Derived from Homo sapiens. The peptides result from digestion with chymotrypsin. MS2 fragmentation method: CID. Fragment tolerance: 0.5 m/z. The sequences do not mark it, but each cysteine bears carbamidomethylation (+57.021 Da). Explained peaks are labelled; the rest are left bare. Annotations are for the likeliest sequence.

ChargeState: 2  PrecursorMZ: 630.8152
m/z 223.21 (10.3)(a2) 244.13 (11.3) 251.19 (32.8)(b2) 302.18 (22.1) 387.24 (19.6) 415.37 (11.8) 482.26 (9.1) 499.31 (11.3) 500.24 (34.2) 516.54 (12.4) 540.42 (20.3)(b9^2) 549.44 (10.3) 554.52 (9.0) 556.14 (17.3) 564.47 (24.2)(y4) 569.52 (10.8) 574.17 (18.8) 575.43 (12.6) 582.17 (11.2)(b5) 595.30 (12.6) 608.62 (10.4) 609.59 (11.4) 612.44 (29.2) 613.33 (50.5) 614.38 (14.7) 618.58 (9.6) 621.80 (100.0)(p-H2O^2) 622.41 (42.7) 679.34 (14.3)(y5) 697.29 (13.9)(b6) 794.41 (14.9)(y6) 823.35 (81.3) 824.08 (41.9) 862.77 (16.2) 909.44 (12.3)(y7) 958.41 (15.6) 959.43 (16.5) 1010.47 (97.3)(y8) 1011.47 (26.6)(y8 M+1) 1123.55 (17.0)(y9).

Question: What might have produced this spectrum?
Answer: HLTDDDLLRY - 99%

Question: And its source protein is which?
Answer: 1,4-alpha-glucan-branching enzyme (GBE1, Q04446), residues 568 to 577.

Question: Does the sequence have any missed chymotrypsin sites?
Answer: 3, namely after L2, L7 and L8.

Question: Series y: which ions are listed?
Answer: y4, y5, y6, y7, y8 and y9.